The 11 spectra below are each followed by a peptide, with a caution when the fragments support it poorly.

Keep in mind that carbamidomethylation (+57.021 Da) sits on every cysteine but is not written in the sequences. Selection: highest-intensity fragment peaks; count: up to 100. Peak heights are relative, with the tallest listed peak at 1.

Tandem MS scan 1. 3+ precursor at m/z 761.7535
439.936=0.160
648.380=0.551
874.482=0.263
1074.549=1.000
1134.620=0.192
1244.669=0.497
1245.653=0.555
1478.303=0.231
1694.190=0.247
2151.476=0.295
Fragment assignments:
ion	m/z
b6	648.380
b8	874.482
b10	1074.549
b12	1244.669
Proposed sequence: (-17.03)-QGLRPIPEAEIGLAVIFM(+15.99)TTK (weak)

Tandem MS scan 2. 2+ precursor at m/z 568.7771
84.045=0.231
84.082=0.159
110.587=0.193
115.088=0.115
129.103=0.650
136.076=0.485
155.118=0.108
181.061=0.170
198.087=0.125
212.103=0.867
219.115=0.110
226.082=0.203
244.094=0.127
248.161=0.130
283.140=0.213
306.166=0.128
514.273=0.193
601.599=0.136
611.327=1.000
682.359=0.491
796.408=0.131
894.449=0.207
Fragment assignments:
ion	m/z
imm Q-NH3	84.045
b2-H2O	226.082
b2	244.094
internal PNA	283.140
y5^2	306.166
y4	514.273
y5	611.327
y6	682.359
y7	796.408
Proposed sequence: QDPNAPPQNR (very strong)
Taxon: Homo sapiens

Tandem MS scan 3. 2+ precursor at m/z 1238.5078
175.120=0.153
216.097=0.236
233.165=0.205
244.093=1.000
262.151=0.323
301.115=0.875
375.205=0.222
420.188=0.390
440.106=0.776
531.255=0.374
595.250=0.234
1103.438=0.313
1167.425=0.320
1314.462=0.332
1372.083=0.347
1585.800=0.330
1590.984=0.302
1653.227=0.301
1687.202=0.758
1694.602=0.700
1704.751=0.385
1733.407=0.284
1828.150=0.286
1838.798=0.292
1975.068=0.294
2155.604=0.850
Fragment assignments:
ion	m/z
y1	175.120
a2	216.097
b2	244.093
y2	262.151
b3	301.115
internal FLN	375.205
y5-CH4SO	531.255
b5	595.250
y11-CH4SO	1167.425
Proposed sequence: NEGFFLNYLFSGM(+15.99)DDDGM(+15.99)ESR (strong)
Taxon: Homo sapiens

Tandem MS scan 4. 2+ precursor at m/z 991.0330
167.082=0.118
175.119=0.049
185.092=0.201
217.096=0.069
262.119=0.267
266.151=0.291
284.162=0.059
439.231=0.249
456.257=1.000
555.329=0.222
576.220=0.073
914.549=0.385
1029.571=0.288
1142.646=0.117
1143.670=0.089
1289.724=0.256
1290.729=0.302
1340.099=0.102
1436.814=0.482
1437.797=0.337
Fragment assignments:
ion	m/z
internal PS-H2O	167.082
y1	175.119
internal PS	185.092
b2	262.119
internal PSV-H2O	266.151
internal PSV	284.162
y4-NH3	439.231
y4	456.257
y5	555.329
y8	914.549
y9	1029.571
y10	1142.646
y11	1289.724
y11+i	1290.729
y12	1436.814
Proposed sequence: FNPSVFFLDFLVVPPSR (very strong)
Taxon: Homo sapiens

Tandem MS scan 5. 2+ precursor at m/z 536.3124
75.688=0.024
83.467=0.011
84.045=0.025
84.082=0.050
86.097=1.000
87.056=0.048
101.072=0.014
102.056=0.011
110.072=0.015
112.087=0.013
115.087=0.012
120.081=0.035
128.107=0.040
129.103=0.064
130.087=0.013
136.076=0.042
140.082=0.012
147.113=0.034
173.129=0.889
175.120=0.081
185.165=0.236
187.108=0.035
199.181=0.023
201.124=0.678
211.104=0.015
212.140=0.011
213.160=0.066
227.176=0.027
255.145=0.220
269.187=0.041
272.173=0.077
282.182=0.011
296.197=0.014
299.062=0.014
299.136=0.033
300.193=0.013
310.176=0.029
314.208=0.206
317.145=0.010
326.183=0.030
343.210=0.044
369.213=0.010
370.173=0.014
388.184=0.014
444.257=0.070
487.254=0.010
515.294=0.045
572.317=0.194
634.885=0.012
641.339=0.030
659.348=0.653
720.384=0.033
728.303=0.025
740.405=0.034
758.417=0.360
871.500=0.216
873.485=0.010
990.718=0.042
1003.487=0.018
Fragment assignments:
ion	m/z
imm L/I	86.097
imm R-NH3	112.087
a2	173.129
y1	175.120
internal IV-CO	185.165
internal VS	187.108
internal II-CO	199.181
b2	201.124
internal IV	213.160
internal II	227.176
y2-NH3	255.145
y2	272.173
internal IVS-H2O	282.182
b3-H2O	296.197
internal IVS	300.193
b3	314.208
internal SGAT	317.145
y3-NH3	326.183
y3	343.210
y4	444.257
y5	515.294
y6	572.317
y7-H2O	641.339
y7	659.348
y8-H2O	740.405
y8	758.417
y9	871.500
Proposed sequence: SIIVSGATAPR (very strong)
Taxon: Homo sapiens

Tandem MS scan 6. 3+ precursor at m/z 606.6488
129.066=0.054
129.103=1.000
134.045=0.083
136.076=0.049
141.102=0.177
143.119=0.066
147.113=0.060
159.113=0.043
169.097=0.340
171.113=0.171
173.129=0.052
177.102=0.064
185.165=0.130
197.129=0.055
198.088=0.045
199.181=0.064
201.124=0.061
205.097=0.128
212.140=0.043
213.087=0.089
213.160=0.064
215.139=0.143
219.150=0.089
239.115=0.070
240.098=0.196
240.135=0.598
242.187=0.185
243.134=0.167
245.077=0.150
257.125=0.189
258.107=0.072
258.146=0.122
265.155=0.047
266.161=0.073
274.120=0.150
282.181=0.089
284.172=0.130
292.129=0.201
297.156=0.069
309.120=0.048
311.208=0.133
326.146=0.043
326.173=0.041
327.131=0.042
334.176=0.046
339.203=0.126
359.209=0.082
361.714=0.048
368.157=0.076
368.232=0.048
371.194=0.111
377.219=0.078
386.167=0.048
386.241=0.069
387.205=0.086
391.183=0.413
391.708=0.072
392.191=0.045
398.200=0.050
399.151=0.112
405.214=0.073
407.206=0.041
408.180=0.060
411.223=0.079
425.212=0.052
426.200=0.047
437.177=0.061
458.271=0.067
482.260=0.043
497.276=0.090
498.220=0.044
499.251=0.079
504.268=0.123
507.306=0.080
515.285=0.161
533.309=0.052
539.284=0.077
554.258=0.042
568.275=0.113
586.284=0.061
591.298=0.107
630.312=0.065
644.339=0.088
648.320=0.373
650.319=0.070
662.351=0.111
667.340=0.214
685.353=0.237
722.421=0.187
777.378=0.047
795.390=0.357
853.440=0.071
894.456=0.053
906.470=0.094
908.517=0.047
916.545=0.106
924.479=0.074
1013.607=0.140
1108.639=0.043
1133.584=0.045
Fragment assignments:
ion	m/z
y1	134.045
a2	215.139
internal PAA	240.135
b2	243.134
y2-H2O	245.077
internal GSL	258.146
internal FGS-H2O	274.120
internal FGS	292.129
internal VPAA	339.203
internal EQQ-H2O	368.157
b3	371.194
internal EQQ	386.167
internal GSLK	386.241
y3	391.183
y7^2	398.200
internal FGSL	405.214
b4	499.251
y4	504.268
b5-H2O	568.275
b5	586.284
y5	591.298
y6-H2O	630.312
y6	648.320
b6-H2O	667.340
b6	685.353
y7-H2O	777.378
y7	795.390
b8	853.440
y8	894.456
b9-H2O	906.470
b9	924.479
y11	1133.584
Proposed sequence: LEQQSVPAAVFGSLKED (very strong)
Taxon: Homo sapiens

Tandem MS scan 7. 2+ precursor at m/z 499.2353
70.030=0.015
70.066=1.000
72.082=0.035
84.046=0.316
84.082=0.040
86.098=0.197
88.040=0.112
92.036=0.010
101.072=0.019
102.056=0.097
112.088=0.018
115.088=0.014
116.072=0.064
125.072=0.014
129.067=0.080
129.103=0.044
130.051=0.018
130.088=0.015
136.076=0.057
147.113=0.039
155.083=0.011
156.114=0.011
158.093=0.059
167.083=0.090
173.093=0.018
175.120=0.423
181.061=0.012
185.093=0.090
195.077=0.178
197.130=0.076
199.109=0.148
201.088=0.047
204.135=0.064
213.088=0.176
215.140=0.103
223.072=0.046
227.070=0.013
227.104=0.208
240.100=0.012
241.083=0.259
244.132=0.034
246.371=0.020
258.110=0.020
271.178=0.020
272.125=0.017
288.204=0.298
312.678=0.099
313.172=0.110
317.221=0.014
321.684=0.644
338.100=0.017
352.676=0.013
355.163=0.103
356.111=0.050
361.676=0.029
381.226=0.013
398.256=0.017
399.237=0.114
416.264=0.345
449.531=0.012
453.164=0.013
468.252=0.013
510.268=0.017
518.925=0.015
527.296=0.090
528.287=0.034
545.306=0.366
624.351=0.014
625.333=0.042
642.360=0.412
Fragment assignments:
ion	m/z
imm P	70.066
a1	84.046
imm L/I	86.098
imm D	88.040
imm Q	101.072
imm E	102.056
imm R-NH3	112.088
y1-NH3	158.093
y1	175.120
internal PE-CO	199.109
a2	213.088
b2-H2O	223.072
internal PE	227.104
internal EQ-H2O	240.100
b2	241.083
internal EQ	258.110
y2-NH3	271.178
y2	288.204
y5-H2O^2	312.678
y5-NH3^2	313.172
y5^2	321.684
b3-H2O	338.100
internal PEQ	355.163
b3	356.111
y3-H2O	398.256
y3-NH3	399.237
y3	416.264
b4	453.164
y4-H2O	527.296
y4	545.306
y5-H2O	624.351
y5-NH3	625.333
y5	642.360
Proposed sequence: (-17.03)-QEDPEQLR (very strong)
Taxon: Homo sapiens

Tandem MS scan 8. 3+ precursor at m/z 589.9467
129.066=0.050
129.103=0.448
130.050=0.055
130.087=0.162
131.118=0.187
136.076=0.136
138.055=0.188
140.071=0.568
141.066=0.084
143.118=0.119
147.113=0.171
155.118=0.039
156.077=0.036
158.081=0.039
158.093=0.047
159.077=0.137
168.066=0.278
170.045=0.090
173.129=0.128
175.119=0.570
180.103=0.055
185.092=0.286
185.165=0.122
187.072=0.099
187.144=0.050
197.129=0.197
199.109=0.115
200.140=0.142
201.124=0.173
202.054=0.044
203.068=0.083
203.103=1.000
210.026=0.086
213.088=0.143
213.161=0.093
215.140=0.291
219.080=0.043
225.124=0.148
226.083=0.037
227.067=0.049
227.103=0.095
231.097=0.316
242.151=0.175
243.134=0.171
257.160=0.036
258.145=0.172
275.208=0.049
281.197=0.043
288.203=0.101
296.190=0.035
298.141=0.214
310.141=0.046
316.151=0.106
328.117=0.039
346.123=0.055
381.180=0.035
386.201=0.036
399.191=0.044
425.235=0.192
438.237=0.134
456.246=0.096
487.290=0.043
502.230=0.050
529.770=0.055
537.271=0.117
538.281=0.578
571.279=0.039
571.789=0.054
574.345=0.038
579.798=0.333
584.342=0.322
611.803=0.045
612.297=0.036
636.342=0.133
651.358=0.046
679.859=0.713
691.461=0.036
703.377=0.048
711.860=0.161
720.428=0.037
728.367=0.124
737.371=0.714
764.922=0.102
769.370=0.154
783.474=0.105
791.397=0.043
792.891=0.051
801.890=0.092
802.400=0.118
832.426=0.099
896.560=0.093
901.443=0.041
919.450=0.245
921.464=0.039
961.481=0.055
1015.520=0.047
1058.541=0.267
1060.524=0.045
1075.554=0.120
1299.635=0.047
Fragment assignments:
ion	m/z
y1-NH3	158.093
y1	175.119
a2	203.103
b2-H2O	213.088
b2	231.097
y4^2	296.190
internal DSL-H2O	298.141
internal DSL	316.151
b3-H2O	328.117
b3	346.123
y6^2	425.235
y8-NH3^2	529.770
y8^2	538.281
y4-NH3	574.345
y9-CH4SO^2	579.798
y9^2	611.803
y11-CH4SO^2	679.859
y11^2	711.860
y12-CH4SO^2	737.371
y12^2	769.370
y6-NH3	832.426
y7-NH3	961.481
y8-NH3	1058.541
y8	1075.554
Proposed sequence: TEDSLM(+15.99)PEEEFLRR (very strong)
Taxon: Homo sapiens

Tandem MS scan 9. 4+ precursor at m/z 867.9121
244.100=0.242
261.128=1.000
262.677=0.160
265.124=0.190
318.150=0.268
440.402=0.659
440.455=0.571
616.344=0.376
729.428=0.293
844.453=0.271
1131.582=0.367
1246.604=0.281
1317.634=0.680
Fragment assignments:
ion	m/z
b2	261.128
y5	616.344
y6	729.428
y7	844.453
y9	1131.582
y10	1246.604
y11	1317.634
Proposed sequence: LM(+15.99)PSAPVNTTTYVADTESEQADTWDLSERPK (weak)

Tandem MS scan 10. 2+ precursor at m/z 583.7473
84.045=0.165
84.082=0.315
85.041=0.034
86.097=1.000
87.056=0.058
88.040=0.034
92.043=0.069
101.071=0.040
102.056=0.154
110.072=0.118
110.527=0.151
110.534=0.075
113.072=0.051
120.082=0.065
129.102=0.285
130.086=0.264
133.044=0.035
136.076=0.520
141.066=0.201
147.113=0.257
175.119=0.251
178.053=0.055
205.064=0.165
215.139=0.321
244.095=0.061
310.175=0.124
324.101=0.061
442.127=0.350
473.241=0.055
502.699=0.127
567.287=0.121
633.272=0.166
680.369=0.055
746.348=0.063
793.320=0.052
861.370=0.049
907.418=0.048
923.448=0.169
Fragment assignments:
ion	m/z
imm K-NH3	84.082
imm L/I	86.097
imm D	88.040
y1-H2O	129.102
y1-NH3	130.086
imm C(cam)	133.044
imm Y	136.076
b2-CH4SO	141.066
y1	147.113
b2	205.064
y2	310.175
internal CY	324.101
y3	473.241
y4	633.272
y5	746.348
b7-CH4SO	793.320
y6	861.370
Proposed sequence: M(+15.99)GTDICYYK (very strong)
Taxon: Homo sapiens

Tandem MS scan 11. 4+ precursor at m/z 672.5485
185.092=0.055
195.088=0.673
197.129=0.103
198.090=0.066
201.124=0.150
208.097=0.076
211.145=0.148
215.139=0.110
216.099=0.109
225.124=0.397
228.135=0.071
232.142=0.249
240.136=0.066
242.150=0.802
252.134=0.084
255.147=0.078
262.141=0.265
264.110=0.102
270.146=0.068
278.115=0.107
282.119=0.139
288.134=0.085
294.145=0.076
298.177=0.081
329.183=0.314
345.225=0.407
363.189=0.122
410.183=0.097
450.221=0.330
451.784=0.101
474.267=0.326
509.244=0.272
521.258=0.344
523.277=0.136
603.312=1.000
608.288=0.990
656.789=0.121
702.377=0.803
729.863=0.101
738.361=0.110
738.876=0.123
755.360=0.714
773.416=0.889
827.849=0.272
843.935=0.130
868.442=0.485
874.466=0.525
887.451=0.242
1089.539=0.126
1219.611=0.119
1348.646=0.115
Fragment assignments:
ion	m/z
b2	195.088
internal SGA-H2O	198.090
internal SGA	216.099
internal GAV	228.135
y2	262.141
b3-H2O	264.110
b3	282.119
y3	363.189
b5	410.183
y4	450.221
b6	509.244
y5	521.258
y6	608.288
b12^2	656.789
y7	755.360
b16-H2O^2	827.849
y8	868.442
Proposed sequence: GHSGAVM(+15.99)ELHYNTDGSM(+15.99)LFSASTDK (very strong)
Taxon: Homo sapiens

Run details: Material from Homo sapiens was analysed. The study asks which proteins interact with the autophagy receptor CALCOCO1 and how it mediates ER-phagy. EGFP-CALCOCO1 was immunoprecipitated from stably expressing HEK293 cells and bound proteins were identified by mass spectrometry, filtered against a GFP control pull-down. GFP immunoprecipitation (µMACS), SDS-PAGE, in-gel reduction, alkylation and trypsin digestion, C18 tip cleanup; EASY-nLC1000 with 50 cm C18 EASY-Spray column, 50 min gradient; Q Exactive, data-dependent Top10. Experimental condition: strain: Flp-In T-REx HEK293; material: cell lysate; genotype: stable expression of EGFP-CALCOCO1; treatment: bait: EGFP-CALCOCO1; extract: GFP immunoprecipitate. Digestion: trypsin. Acquisition: HCD on Q Exactive.